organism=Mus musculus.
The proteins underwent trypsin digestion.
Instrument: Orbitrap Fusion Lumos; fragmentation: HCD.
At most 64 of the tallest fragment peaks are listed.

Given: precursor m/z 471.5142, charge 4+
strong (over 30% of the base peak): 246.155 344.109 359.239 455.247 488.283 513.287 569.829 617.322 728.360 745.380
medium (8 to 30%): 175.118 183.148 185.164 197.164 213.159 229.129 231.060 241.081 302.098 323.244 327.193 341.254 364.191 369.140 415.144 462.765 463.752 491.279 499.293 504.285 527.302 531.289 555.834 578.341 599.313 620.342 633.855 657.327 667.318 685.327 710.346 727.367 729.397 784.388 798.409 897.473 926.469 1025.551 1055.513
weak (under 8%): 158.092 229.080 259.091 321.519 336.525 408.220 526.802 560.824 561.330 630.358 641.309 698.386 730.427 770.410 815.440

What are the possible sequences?
KLVPSRDQTLQEELAR, 99%

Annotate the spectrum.
617.322 [y5+]; 513.287 [b9++]; 359.239 [y3+]; 745.380 [y6+]; 488.283 [y4+]; 728.360 [y6-NH3+]; 246.155 [y2+]; 569.829 [b10++]; 175.118 [y1+]; 341.254 [b3+]; 504.285 [b9-H2O++]; 685.327 [internal-PSRDQT]; 462.765 [b8++]; 599.313 [y5-H2O+]; 241.081 [internal-EE-H2O]; 323.244 [b3-H2O+]; 633.855 [b11++]; 185.164 [internal-LV-CO]; 364.191 [y6-H2O++]; 213.159 [internal-LV]; 727.367 [y6-H2O+]; 229.129 [y2-NH3+]; 561.330 [b10-H2O++ iso1]; 560.824 [b10-H2O++]; 259.091 [internal-EE]; 158.092 [y1-NH3+]; 698.386 [b12++]

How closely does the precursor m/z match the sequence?
The computed m/z is 471.5141; the error is therefore +0.2 ppm.

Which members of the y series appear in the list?
y1, y2, y3, y4, y5 and y6.